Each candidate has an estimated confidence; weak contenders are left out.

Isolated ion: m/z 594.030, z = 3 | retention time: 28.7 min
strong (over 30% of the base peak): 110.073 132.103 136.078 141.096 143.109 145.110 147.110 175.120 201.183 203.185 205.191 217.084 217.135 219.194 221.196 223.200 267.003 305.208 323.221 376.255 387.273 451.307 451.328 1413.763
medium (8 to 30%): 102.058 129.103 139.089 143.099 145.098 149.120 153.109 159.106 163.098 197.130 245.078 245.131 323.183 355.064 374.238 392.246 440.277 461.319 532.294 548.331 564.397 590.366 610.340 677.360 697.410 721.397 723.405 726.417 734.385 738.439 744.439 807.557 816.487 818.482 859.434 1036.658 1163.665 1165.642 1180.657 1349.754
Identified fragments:
- y1, 175.120
- y3, 387.273
- y6, 744.439
- b1, 376.255
- b3^2+, 461.319
- b4, 1036.658
- b7^2+, 697.410
- y6-18, 726.417
- b8-17^2+, 738.439
Shortlist: {"[+304.2054]-ALK[+304.2054]DEIDVLR": 0.98}
PTMs: an iTRAQ 8-plex tag on the N-terminus and an iTRAQ 8-plex tag on K3
Calculated monoisotopic mass: 1779.0716 Da
Intensity explained: 15%
Bond coverage: 5 of 9
Protein match: Calponin-homology (CH) domain-containing protein (HOOK1, A0ABI7ZNE3)
Organism: Felis catus
Neutral mass: 1779.068 Da
Order taken from the database: L2-K3, E5-D7, V8-L9

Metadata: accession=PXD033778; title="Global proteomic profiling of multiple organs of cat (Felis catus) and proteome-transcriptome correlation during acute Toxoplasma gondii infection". In terms of species, the sample is from Felis catus. Recorded for this sample: time: 7 days post-infection. Digestion of the proteins employed trypsin. Run on TripleTOF 5600.